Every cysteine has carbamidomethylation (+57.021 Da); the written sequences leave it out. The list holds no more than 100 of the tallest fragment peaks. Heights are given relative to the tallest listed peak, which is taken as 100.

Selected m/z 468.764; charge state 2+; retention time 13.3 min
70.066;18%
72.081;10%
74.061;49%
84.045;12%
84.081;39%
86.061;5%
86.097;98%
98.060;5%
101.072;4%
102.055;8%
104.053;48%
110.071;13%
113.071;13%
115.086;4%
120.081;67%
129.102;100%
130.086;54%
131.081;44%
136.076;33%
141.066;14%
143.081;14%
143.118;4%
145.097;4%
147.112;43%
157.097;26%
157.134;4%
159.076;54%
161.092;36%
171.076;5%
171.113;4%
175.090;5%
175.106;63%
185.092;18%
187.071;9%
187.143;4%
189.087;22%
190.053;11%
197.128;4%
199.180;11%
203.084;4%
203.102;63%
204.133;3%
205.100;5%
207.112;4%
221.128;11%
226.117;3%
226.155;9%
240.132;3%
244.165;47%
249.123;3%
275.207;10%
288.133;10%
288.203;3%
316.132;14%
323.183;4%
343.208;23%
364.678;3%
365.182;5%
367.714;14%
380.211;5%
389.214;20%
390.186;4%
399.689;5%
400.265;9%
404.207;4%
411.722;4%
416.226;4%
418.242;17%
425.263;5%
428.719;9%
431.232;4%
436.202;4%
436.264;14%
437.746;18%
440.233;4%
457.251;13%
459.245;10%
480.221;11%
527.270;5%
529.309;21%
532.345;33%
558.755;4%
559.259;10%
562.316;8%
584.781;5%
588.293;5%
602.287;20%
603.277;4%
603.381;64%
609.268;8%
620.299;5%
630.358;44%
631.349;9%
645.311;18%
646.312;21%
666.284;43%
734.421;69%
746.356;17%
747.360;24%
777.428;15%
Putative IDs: {"TTMAGSLKK": 0.99}
Modifications: none
Formula: C39H73N11O13S
Calculated monoisotopic mass: 935.5110 Da
Explained intensity: 43%
Source protein: EGF-like domain-containing protein (A0A7M7PZD4)
Measured neutral mass: 935.513 Da
Peak assignments: 147.112 y_1 | 275.207 y_2 | 532.345 y_5 | 603.381 y_6 | 734.421 y_7 | 367.714 y_7²⁺ | 418.242 y_8²⁺ | 203.102 b_2 | 129.102 y_1-H2O | 130.086 y_1-NH3 | 185.092 b_2-H2O | 316.132 b_3-H2O | 74.061 a_1 | 175.106 a_2 | 84.081 immonium K-NH3 | 86.097 immonium L/I | 104.053 immonium M
Looks chimeric with: TSTGMNPAR, 2+, precursor 467.72. Ions: 189.087 b_2 | 343.208 y_3 | 457.251 y_4 | 588.293 y_5 | 645.311 y_6 | 746.356 y_7

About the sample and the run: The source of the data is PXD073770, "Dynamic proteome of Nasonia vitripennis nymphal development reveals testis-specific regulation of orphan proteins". The sample was taken from Nasonia vitripennis. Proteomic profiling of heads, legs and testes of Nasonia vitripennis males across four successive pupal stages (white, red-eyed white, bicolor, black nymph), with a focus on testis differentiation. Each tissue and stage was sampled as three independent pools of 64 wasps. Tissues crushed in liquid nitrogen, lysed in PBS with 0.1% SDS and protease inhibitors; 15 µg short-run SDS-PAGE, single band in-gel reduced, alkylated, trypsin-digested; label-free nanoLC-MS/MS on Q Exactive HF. Digest: trypsin. The instrument used was Q Exactive HF.